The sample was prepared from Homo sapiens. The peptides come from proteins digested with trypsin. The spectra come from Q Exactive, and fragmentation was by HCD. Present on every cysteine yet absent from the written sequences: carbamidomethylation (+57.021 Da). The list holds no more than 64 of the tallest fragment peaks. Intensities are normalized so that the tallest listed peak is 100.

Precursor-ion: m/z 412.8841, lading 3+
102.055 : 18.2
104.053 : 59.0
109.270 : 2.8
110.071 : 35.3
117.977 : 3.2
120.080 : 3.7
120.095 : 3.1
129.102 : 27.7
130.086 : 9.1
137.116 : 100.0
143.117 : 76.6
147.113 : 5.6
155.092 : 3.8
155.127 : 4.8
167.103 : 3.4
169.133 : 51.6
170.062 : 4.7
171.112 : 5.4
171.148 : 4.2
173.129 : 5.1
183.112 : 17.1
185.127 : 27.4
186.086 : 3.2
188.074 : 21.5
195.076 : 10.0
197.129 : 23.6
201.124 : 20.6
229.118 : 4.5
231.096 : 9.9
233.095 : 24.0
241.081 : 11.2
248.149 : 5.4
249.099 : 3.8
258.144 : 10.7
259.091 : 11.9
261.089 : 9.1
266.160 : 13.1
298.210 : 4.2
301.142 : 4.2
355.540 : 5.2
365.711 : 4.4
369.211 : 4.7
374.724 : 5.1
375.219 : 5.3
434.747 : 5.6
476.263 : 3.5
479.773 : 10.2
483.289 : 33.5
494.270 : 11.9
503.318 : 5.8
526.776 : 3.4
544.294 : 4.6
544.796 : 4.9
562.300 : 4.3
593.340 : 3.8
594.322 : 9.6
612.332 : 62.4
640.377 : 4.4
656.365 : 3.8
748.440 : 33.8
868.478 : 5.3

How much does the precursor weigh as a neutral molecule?
Using (m/z − 1.00728) × 3, the mass is 1235.630 Da.

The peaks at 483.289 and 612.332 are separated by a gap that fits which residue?
For a gap of 129.043, the match is glutamate (E), with residue mass 129.043.

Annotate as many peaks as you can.
185.127: y1, 298.210: y2, 483.289: y4, 612.332: y5, 748.440: y6, 374.724: y6^2+, 261.089: b2, 594.322: y5-18, 479.773: y8-18^2+, 544.294: y9-18^2+, 233.095: a2, 494.270: int EEVK[+8.0142], 102.055: imm E, 104.053: imm M, 544.796: y9-18^2+ isotope

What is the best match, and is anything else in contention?
MEEVK[+8.0142]EANIR[+10.0083], probability 0.99

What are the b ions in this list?
b2.

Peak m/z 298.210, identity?
Peak at m/z 298.210, assigned y2: the last 2 residues (IR), charge 1+.